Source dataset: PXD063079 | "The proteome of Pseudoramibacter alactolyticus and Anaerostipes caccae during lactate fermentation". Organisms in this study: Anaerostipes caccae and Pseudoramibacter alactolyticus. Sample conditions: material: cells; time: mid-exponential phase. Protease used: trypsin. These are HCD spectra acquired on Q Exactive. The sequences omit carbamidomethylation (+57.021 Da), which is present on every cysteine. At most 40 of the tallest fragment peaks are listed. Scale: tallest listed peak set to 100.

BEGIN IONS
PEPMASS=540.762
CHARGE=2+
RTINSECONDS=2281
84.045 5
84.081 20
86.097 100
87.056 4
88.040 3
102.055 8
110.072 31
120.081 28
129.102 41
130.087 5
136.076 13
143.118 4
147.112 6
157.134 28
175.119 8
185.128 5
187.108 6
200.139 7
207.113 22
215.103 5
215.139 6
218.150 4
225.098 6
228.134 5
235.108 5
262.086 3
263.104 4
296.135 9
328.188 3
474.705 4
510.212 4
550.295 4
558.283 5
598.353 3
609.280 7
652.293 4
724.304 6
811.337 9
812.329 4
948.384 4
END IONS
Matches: no peptide assigned
Measured neutral mass: 1079.509 Da